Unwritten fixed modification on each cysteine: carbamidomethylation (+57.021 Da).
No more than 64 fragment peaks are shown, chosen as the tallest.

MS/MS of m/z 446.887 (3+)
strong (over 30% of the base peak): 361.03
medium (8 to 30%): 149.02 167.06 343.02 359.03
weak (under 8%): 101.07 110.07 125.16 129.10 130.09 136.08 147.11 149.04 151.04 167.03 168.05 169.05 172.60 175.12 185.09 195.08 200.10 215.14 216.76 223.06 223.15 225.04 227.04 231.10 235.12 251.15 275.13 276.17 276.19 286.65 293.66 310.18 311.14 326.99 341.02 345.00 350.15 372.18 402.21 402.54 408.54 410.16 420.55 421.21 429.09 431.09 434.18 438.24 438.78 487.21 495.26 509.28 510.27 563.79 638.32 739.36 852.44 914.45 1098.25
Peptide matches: {"DPHHITEAQYK": 0.99}
PTMs: none | Formula: C59H87N17O19 | Calculated mass: 1337.6364 Da | Explained intensity: 22% | Bond coverage: 10 of 10 | From protein: Imidazoleglycerol-phosphate dehydratase (hisB, P9WML9) | Location: 174-184 | Observed mass: 1337.639 Da
Fragment annotation:
  147.11 y1+
  310.18 y2+
  438.24 y3+
  509.28 y4+
  638.32 y5+
  739.36 y6+
  852.44 y7+
  495.26 y8++
  563.79 y9++
  408.54 y10+++
  350.15 b3+
  487.21 b4+
  129.10 y1-H2O+
  130.09 y1-NH3+
  421.21 y3-NH3+
  195.08 b2-H2O+
  185.09 a2+
  101.07 Imm-Q
  110.07 Imm-H
  136.08 Imm-Y

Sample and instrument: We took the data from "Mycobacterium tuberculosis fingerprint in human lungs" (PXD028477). Organisms in this study: Homo sapiens and Mycobacterium tuberculosis H37Rv. Conditions of this sample: material: exhaled breath condensate; extract: total protein, trypsin digest. Protease: trypsin. The measurements were made on Q Exactive HF-X.